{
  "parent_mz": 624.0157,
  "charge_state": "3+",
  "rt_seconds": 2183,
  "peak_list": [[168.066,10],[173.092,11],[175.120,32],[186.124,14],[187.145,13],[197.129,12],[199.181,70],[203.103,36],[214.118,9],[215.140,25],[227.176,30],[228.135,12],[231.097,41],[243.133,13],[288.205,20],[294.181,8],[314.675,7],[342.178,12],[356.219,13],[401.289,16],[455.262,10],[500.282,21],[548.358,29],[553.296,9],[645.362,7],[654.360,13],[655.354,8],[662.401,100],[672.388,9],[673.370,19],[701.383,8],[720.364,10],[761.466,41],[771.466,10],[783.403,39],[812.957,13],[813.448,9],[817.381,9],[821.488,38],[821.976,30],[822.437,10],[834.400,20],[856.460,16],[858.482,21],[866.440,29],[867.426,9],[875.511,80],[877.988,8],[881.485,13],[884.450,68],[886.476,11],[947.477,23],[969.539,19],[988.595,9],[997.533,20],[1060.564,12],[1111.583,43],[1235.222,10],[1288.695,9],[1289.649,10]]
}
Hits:
* IIEILNNIINNSEDKK | fairly high, 90%
Modified residues: none | Molecular formula: C81H140N22O28 | Backbone bonds with an ion: 7 of 15
Fragment annotation:
a2: 199.181
b2: 227.176
b3: 356.219
y12++: 701.383
y6: 720.364
y7-NH3: 817.381
y14++: 822.437
y7: 834.400
y8: 947.477
y9: 1060.564
Apparently also in the isolation window: TELRPGETLNVNFLLR/3 at m/z 624.68, with y1 175.120, b2 231.097, y2 288.205, y3 401.289, b4 500.282, y4 548.358, b6 654.360, y5 662.401, y6 761.466, b7 783.403, y7 875.511, b8 884.450, y8 988.595, b9 997.533, b10 1111.583

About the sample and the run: Biotin labelling (50 µM); streptavidin bead enrichment; SP3 tryptic digestion; nanoLC on HSS-T3 C18 with a 40-min gradient; Orbitrap Exploris 480 positive-mode DDA Top10; label-free quantification in MaxQuant; three technical replicates. The sample: organism: Plasmodium falciparum; strain: NF54; extract: streptavidin pull-down of biotinylated proteins; method: nanoLC-MS/MS Orbitrap Exploris 480 DDA positive mode. enzyme=trypsin. How were the ions fragmented? By HCD.